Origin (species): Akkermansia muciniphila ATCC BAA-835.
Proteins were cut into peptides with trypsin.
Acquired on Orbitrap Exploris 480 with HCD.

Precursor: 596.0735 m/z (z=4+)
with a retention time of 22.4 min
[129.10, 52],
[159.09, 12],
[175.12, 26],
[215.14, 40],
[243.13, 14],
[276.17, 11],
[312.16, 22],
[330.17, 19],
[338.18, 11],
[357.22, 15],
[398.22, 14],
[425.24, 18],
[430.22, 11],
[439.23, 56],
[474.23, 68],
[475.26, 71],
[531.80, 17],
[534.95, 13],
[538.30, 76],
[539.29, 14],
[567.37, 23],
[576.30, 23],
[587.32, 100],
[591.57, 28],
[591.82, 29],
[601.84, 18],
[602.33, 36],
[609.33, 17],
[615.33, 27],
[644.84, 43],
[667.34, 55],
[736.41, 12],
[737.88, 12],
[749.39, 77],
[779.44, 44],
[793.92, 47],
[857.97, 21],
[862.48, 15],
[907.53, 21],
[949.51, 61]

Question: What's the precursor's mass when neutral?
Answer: Neutral mass = 4 × (m/z − 1.00728) = 2380.265 Da.

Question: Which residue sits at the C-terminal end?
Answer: Arginine [R].

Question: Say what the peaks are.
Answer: 175.12: y1, 338.18: y2, 439.23: y3, 538.30: y4, 667.34: y5, 398.22: y6(2+), 576.30: y10(2+), 644.84: y11(2+), 430.22: y11(3+), 737.88: y12(2+), 534.95: y13(3+), 357.22: b3, 779.44: b7, 907.53: b8, 736.41: b13(2+), 793.92: b14(2+), 857.97: b15(2+), 615.33: b16(3+), 591.57: precursor-18(4+), 591.82: precursor-17(4+), 159.09: imm W

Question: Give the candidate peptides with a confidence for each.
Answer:
- SLRPLPDKWHGLADKEVTYR | 99%
Apparently also in the isolation window: EISIFKPSDR, 2+, precursor 596.32. Ions: 243.13: b2, 330.17: b3, 474.23: y4, 602.33: y5, 749.39: y6, 862.48: y7, 949.51: y8